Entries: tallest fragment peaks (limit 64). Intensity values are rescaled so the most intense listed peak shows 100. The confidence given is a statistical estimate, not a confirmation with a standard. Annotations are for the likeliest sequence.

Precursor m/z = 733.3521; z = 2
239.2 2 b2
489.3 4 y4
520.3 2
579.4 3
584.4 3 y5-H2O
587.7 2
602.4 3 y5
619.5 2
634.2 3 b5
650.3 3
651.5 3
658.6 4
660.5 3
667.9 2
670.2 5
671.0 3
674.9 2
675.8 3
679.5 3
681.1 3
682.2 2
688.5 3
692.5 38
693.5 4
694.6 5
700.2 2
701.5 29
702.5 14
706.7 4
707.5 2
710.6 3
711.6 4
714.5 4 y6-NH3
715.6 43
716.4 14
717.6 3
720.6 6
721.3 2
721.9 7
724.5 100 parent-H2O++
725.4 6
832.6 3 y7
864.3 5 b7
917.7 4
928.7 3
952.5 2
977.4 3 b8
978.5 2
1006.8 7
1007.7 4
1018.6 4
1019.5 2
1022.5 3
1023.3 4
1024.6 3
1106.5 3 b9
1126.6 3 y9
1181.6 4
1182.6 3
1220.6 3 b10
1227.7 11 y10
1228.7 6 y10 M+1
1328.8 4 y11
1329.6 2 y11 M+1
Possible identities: {"HTTFM[Oxidation]TEIENVK": "very high"}
PTMs: oxidation on M5 | Explained intensity: 37% | Bonds covered: 8 of 11 | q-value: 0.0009 | Residues whose order the peaks leave open: F4-M5, T6-E7, V11-K12

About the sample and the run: Sample organism: Clostridioides difficile 050-P50-2011. The sample: material: cells (cytoplasmic proteome); genotype: wild type; treatment: low iron; dose: 0.2 µM iron; time: exponential growth phase; medium: Clostridium difficile minimal medium (CDMM). The sample was digested using trypsin. How were the spectra acquired? On LTQ Orbitrap Elite, using CID. Low-resolution MS/MS; allow 0.5 m/z on fragment masses.